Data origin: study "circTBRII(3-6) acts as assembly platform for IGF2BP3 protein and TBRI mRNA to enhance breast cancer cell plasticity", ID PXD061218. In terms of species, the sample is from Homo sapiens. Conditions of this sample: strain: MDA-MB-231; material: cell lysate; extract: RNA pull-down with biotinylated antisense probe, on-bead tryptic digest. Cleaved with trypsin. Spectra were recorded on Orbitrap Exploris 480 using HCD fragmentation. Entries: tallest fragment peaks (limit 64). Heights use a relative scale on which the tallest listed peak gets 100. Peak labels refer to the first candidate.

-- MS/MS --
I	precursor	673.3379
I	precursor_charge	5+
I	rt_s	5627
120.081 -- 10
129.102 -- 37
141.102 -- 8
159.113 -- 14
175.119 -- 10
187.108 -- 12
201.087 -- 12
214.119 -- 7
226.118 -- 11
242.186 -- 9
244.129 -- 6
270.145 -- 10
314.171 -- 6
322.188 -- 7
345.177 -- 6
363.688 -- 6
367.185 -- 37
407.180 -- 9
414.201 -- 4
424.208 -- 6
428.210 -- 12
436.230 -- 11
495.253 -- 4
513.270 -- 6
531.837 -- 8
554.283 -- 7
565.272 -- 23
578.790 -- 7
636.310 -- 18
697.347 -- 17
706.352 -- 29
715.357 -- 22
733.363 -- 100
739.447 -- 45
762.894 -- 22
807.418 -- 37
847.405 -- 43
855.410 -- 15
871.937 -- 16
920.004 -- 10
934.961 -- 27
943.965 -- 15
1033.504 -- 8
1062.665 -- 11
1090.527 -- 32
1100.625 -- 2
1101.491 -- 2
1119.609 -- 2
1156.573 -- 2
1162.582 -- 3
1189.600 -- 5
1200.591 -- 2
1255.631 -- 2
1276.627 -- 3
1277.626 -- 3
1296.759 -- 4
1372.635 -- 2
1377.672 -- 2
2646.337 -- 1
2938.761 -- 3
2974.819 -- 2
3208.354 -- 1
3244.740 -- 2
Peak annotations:
120.081,F immonium
159.113,int SV-28
175.119,y1
187.108,int SV
201.087,int AE
214.119,int VN
226.118,int GSV-18
242.186,b2
244.129,int GSV
314.171,int LAE
322.188,y2
345.177,int GSVT
367.185,y6(2+)
424.208,y7(2+)
436.230,y3
565.272,y4
578.790,b11(2+)
636.310,y5
697.347,b7-17
706.352,b14-18(2+)
715.357,b14(2+)
733.363,y6
762.894,b15-18(2+)
807.418,b16(2+)
847.405,y7
871.937,b17(2+)
934.961,b19-18(2+)
943.965,b19(2+)
1033.504,y9
1090.527,y10
1156.573,b11
1189.600,y11
1200.591,b25-17(2+)
1255.631,b12
1276.627,y12
1277.626,y12 13C
1377.672,y13
Proposed sequence: LKTEQGGAHFSVSSLAEGSVTSVGSVNPAENFR
Reliability: 98%
Runners-up: none
Chemical formula: C144H228N42O51
Share of listed intensity explained: 74%
Cleavages seen: 19 of 32
From protein: X-ray repair cross-complementing protein 5 (XRCC5, P13010)
Residues: 567-599
Protein's organism: Homo sapiens
Neutral mass: 3361.653 Da